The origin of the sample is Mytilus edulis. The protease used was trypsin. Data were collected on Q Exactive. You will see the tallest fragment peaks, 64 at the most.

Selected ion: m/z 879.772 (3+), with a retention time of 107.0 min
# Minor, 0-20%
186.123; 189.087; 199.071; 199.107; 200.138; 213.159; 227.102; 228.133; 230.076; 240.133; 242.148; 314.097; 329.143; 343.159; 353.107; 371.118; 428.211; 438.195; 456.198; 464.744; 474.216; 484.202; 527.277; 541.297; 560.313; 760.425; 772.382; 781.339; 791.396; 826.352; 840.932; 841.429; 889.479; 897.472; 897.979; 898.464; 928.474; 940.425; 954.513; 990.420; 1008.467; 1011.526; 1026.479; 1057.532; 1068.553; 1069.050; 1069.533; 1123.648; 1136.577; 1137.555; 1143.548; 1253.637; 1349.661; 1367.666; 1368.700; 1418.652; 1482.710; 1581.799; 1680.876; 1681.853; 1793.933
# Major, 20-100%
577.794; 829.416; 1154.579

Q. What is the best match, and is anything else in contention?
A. ESDGIDNIIVVDNVPEVGPDRQEK
Chance of being right: 0.99
Also possible: -

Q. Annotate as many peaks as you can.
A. 560.313 -> y4; 772.382 -> y6; 829.416 -> y7; 928.474 -> y8; 464.744 -> y8(2+); 1057.532 -> y9; 1154.579 -> y10; 577.794 -> y10(2+); 1253.637 -> y11; 1367.666 -> y12; 1482.710 -> y13; 1581.799 -> y14; 791.396 -> y14(2+); 1680.876 -> y15; 840.932 -> y15(2+); 1793.933 -> y16; 897.472 -> y16(2+); 1068.553 -> y19(2+); 1136.577 -> y10-H2O; 1137.555 -> y10-NH3; 1349.661 -> y12-H2O; 199.071 -> b2-H2O; 314.097 -> b3-H2O; 371.118 -> b4-H2O; 484.202 -> b5-H2O; 826.352 -> b8-H2O; 940.425 -> b9-NH3; 189.087 -> a2; 199.107 -> int(PE-CO); 200.138 -> int(NI-CO); 213.159 -> int(IV); 227.102 -> int(PE); 228.133 -> int(NI); 230.076 -> int(DN); 329.143 -> int(VDN); 343.159 -> int(IDN); 428.211 -> int(VVDN); 841.429 -> y15(2+) isotope; 897.979 -> y16(2+) isotope; 1069.050 -> y19(2+) isotope

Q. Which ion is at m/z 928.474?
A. At m/z 928.474 the ion is y8, which denotes the last 8 residues (VGPDRQEK), charge 1+.

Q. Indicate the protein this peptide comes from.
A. Eukaryotic translation initiation factor 3 subunit B (MEDL_25390, A0A8S3RQG0), residues 59 to 82 (shared; other genes: 1).

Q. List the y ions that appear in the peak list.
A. y4, y6, y7, y8, y9, y10, y11, y12, y13, y14, y15, y16 and y19.